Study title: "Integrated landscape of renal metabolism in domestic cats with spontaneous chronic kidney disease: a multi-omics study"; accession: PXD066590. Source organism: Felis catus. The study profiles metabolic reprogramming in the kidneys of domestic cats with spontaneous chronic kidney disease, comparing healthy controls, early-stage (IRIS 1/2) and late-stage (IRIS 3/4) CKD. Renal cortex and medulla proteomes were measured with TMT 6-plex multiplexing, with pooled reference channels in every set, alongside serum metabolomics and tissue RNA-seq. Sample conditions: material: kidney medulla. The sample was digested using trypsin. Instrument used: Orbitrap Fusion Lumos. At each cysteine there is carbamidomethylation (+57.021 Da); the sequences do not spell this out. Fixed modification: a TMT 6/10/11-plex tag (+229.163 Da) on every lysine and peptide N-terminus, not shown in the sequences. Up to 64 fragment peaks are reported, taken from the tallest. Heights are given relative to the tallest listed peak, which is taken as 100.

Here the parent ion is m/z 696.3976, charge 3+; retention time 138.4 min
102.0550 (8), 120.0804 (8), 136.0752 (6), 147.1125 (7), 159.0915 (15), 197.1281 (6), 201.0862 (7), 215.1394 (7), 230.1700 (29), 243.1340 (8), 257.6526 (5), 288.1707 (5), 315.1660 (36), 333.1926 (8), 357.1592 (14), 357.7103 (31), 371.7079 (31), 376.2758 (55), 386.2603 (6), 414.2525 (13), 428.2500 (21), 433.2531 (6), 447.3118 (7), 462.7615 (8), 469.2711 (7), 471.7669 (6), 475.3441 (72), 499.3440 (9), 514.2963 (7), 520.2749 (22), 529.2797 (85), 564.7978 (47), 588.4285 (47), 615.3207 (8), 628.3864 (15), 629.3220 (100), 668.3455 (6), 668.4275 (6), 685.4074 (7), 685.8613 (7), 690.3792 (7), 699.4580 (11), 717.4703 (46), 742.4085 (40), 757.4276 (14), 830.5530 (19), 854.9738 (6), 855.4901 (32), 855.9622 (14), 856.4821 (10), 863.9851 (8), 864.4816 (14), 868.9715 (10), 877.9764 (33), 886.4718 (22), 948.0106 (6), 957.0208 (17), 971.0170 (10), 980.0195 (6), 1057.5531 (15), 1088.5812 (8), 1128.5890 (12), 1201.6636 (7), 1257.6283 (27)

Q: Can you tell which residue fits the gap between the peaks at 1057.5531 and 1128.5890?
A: Taking the difference yields 71.0359, in agreement with alanine (A), residue mass 71.0371.

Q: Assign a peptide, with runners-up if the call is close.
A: FHDIISDAEIEIVK
Confidence: very high

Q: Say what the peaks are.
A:
102.0550: E immonium
120.0804: F immonium
201.0862: int AE
215.1394: int EI-CO
230.1700: cleaved tag
243.1340: int EI
257.6526: b2^2
315.1660: b3^2
371.7079: b4^2
376.2758: y1
428.2500: b5^2
462.7615: b6-H2O^2
471.7669: b6^2
475.3441: y2
514.2963: b2
520.2749: b7-H2O^2
529.2797: b7^2
564.7978: b8^2
588.4285: y3
629.3220: b3
685.8613: b10^2
699.4580: y4-H2O
717.4703: y4
742.4085: b4
830.5530: y5
855.4901: b5
1057.5531: b7
1128.5890: b8
1257.6283: b9